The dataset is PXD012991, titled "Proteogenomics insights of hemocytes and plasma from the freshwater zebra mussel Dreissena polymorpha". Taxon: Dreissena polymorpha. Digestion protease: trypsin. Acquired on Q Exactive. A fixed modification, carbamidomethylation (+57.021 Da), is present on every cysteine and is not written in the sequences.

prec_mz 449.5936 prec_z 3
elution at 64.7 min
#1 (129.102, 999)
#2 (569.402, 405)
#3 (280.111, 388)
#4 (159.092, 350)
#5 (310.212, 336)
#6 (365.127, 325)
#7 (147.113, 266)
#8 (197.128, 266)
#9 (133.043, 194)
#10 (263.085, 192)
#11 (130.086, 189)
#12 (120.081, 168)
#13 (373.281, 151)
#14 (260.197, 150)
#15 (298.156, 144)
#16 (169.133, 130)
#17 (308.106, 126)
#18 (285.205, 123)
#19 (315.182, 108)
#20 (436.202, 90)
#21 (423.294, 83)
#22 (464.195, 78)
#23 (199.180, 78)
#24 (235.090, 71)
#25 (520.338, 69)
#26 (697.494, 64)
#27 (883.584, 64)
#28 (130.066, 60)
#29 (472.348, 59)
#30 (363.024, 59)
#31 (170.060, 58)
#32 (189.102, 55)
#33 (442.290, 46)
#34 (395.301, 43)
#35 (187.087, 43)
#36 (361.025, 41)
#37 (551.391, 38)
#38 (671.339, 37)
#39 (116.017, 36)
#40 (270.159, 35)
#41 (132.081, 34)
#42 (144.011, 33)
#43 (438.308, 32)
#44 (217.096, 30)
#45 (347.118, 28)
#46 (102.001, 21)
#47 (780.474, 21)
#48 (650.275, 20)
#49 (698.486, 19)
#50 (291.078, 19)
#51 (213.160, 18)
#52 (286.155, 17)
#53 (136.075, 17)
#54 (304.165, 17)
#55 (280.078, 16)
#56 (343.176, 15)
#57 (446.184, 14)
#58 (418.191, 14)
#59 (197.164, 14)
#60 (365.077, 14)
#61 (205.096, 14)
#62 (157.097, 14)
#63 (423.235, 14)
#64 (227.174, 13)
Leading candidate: CFGVWKPVLLK
Assignment confidence: 99%
Modifications: only the fixed ones | Elemental formula: C66H103N15O13S | Intensity explained: 82% | Cleavages seen: 9 of 10 | Taxon: Dreissena polymorpha | Order not shown by the fragments: C1-F2
Peak annotations:
ion	m/z
Imm-F	120.081
y1-18	129.102
y1-17	130.086
a1	133.043
y1	147.113
internal GV	157.097
Imm-W	159.092
internal PV-28	169.133
internal PV	197.128
internal LL-28	199.180
internal FG	205.096
internal VL	213.160
internal LL	227.174
y2	260.197
a2	280.111
y5^2	285.205
internal VW	286.155
internal FGV	304.165
b2	308.106
internal PVL	310.212
internal WK	315.182
internal GVW	343.176
b3-18	347.118
b3	365.127
y3	373.281
internal PVLL	423.294
a4	436.202
internal KPVL	438.308
y7^2	442.290
b4-18	446.184
b4	464.195
y4	472.348
y9^2	520.338
y5	569.402
b5	650.275
y6	697.494
y7	883.584